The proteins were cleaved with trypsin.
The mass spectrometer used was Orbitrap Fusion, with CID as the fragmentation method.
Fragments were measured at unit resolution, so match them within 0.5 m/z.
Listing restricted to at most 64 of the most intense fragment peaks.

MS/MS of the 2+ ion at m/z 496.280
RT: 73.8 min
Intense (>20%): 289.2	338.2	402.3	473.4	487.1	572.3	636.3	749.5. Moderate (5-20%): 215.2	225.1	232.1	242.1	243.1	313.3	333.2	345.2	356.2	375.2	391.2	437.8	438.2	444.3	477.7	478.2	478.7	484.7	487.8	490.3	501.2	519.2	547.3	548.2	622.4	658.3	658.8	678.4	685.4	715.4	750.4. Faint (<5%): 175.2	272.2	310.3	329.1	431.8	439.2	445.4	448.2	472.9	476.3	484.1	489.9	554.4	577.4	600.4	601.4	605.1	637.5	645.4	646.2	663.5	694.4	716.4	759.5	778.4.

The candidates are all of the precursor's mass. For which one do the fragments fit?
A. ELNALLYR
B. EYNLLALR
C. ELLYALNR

The answer is C. Compare the matched b and y ions: 6 for A, 2 for B and 11 for C.

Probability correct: 99%
Fragment matches: y1 at 175.2 | a2 at 215.2 | b2-H2O at 225.1 | b2 at 243.1 | y2-NH3 at 272.2 | y2 at 289.2 | b3-H2O at 338.2 | b3 at 356.2 | y6++ at 375.2 | y3 at 402.3 | y7++ at 431.8 | y4 at 473.4 | precursor-H2O++ at 487.1 | b4-H2O at 501.2 | b4 at 519.2 | b5-H2O at 572.3 | y5 at 636.3 | y5 M+1 at 637.5 | b6-H2O at 685.4 | y6 at 749.5 | y6 M+1 at 750.4